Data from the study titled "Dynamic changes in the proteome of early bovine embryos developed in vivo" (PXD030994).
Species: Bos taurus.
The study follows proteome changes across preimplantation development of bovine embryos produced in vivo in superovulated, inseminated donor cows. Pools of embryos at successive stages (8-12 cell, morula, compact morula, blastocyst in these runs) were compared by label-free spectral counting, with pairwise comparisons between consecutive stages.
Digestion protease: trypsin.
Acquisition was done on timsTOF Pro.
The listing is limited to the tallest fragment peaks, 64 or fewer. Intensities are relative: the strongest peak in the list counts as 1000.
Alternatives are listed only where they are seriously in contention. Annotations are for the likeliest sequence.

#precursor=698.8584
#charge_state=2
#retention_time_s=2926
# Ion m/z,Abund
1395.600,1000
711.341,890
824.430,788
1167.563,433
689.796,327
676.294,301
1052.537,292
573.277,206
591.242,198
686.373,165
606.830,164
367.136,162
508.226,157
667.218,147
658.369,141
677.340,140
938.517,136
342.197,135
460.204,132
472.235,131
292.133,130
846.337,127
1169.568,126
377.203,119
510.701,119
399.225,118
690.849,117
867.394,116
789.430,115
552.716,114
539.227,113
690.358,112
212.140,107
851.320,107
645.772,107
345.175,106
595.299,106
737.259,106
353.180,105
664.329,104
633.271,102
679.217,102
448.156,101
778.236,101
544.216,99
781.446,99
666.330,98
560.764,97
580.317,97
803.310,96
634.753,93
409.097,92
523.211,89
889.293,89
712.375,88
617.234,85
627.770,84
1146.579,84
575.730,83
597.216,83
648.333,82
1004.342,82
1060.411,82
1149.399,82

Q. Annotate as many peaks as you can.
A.
580.317,y4
711.341,y5
824.430,y6
1052.537,y8
1167.563,y9
648.333,y10^2
345.175,b3
460.204,b4
573.277,b5
686.373,b6
399.225,y3-H2O
212.140,b2-H2O
658.369,a6
690.358,p-NH3^2
472.235,internal KDDI

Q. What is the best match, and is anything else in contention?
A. TKDDIIMYEIR [99%]